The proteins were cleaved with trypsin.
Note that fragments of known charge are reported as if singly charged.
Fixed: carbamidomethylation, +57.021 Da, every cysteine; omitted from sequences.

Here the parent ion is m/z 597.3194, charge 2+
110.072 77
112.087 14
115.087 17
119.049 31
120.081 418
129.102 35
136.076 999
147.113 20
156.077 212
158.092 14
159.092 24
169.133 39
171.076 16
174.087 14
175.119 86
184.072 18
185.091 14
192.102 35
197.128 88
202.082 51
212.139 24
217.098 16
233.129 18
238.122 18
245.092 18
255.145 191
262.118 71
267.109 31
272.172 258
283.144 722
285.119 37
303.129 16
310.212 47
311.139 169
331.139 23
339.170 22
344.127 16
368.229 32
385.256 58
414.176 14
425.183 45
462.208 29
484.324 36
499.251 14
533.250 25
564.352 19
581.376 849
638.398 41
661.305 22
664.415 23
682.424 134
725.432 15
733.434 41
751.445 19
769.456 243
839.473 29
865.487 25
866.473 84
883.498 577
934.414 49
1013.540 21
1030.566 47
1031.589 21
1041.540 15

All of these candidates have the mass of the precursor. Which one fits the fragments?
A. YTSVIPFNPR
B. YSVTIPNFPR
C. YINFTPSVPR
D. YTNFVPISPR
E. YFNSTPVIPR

E

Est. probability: 0.99
Explained peaks: imm. R-NH3 at 112.09, imm. F at 120.08, imm. Y at 136.08, y1-NH3 at 158.09, int(PV-CO) at 169.13, int(NS-CO) at 174.09, y1 at 175.12, int(NS-H2O) at 184.07, int(PV) at 197.13, int(NS) at 202.08, y2-NH3 at 255.15, int(FN) at 262.12, y2 at 272.17, a2 at 283.14, int(NST-H2O) at 285.12, int(NST) at 303.13, int(PVI) at 310.21, b2 at 311.14, y3-NH3 at 368.23, y3 at 385.26, b3 at 425.18, y4 at 484.32, y5-NH3 at 564.35, y5 at 581.38, y6-H2O at 664.42, y6 at 682.42, y7-H2O at 751.45, y7 at 769.46, y8-H2O at 865.49, y8-NH3 at 866.47, y8 at 883.50, y9-NH3 at 1013.54, y9 at 1030.57